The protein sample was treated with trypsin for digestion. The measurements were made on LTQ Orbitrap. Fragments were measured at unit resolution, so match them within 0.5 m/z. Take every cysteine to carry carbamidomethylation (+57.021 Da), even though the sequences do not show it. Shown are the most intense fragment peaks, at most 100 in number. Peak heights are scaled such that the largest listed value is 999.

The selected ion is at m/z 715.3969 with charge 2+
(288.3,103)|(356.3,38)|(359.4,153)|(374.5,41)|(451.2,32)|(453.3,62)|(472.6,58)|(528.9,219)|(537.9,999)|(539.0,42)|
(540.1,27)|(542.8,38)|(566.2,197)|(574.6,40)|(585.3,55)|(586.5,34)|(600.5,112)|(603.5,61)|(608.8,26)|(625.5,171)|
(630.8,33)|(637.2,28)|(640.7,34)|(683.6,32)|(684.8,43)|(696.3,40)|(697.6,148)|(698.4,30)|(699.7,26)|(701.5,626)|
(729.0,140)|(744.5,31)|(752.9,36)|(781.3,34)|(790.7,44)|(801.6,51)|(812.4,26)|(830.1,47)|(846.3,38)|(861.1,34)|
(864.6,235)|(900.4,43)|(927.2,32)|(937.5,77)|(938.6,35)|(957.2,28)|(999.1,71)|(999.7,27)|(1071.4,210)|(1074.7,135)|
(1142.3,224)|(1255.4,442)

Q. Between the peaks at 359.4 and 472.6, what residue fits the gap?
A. The gap comes to 113.2. The residue that fits is leucine or isoleucine (L/I), residue mass 113.1.

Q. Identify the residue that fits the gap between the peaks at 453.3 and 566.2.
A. The two peaks differ by 112.9; this matches leucine or isoleucine (L/I), residue mass 113.1.

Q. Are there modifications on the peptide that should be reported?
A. The answer is yes: cyclisation to pyroglutamate on the N-terminus.

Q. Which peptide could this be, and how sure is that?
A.
  [Gln->pyro-Glu]-QLMPLYTQIAIR 99%

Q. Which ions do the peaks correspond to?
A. 537.9 = y9++ | 701.5 = y6+ | 1255.4 = b11+ | 864.6 = y7+ | 528.9 = y9-H2O++ | 1071.4 = b9+ | 566.2 = b5+ | 359.4 = y3+ | 1074.7 = y9+ | 600.5 = y5+ | 288.3 = y2+ | 453.3 = b4+ | 603.5 = y10++ | 472.6 = y4+ | 356.3 = b3+ | 812.4 = b7-H2O+

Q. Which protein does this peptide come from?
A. Acetyl-CoA carboxylase 2 (ACC2, B9FK36), residues 2167 to 2178 (not unique: other genes encoding it, 1).

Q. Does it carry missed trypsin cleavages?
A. Zero missed sites.

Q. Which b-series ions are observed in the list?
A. b3, b4, b5, b9 and b11.

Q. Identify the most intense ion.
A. For m/z 537.9, the assignment is y9++: the last 9 residues (PLYTQIAIR), charge 2+.